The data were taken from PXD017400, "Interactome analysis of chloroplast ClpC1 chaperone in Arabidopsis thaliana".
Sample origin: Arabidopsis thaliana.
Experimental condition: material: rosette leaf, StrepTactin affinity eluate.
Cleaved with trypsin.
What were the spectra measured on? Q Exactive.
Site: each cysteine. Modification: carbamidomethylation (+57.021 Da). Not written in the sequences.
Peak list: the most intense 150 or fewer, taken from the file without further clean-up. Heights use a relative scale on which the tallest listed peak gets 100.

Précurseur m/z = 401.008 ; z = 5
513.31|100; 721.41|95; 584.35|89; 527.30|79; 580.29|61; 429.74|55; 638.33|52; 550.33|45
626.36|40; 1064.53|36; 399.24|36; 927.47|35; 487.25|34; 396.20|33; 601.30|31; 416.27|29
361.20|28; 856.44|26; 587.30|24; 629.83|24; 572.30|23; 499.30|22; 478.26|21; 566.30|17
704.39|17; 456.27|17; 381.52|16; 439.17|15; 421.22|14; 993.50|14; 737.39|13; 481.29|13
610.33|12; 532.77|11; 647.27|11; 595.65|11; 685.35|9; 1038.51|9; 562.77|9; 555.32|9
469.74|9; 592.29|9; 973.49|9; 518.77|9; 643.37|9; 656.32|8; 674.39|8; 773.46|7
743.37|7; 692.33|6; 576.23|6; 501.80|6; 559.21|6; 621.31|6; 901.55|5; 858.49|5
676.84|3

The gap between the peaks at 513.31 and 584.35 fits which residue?
The observed gap, 71.04, agrees with the residue mass of alanine (A), 71.04.

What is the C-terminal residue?
Arginine, symbol R.

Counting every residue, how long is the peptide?
The peptide is 17 residues long.

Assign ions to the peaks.
361.20 y(6) 2+ | 399.24 y(3)-NH3 | 416.27 y(3) | 421.22 y(7)-NH3 2+ | 429.74 y(7) 2+ | 439.17 internal-WDH | 478.26 y(8)-H2O 2+ | 487.25 y(8) 2+ | 513.31 y(4) | 576.23 internal-WDHH | 580.29 y(9) 2+ | 584.35 y(5) | 595.65 y(15) 3+ | 621.31 y(10)-NH3 2+ | 629.83 y(10) 2+ | 685.35 y(11)-H2O 2+ | 704.39 y(6)-NH3 | 721.41 y(6) | 743.37 b(7) | 858.49 y(7) | 973.49 y(8)

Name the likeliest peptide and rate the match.
SEAGRIEVWDHHAPQLR
Estimated probability: 99%

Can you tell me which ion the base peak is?
The ion y(4) gives the peak at m/z 513.31; it corresponds to the last 4 residues (PQLR), charge 1+.